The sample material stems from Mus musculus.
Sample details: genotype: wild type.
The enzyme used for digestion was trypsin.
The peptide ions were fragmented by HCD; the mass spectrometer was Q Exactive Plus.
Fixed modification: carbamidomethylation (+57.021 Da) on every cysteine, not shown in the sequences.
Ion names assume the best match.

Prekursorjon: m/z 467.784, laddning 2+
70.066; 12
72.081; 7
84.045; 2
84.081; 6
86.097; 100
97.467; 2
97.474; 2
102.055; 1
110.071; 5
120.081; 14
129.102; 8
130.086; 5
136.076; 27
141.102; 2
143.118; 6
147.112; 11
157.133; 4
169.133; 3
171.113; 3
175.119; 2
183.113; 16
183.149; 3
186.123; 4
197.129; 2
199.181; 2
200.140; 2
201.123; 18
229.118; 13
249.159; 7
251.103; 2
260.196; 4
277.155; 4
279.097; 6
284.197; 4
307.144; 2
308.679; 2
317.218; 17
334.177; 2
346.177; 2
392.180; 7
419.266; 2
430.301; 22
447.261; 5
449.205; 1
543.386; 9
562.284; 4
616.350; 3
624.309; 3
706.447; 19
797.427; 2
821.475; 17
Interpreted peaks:
* 147.11 = y1 +K
* 260.20 = y2 +L
* 317.22 = y3 +G
* 430.30 = y4 +L
* 543.39 = y5 +I
* 706.45 = y6 +Y
* 821.48 = y7 +D
* 229.12 = b2 +LD
* 392.18 = b3 +Y
* 129.10 = y1-H2O
* 130.09 = y1-NH3
* 201.12 = a2
* 143.12 = int LG-CO
* 171.11 = int LG
* 249.16 = int YI-CO
* 251.10 = int DY-CO
* 277.16 = int YI
* 279.10 = int DY
* 284.20 = int ILG
* 447.26 = int YILG
* 84.08 = imm. K-NH3
* 86.10 = imm. L/I
* 136.08 = imm. Y
Proposed sequence: LDYILGLK 99%
Modified residues: none | Formula: C45H75N9O12 | Theoretical neutral mass: 933.5535 Da | Explained intensity: 75% | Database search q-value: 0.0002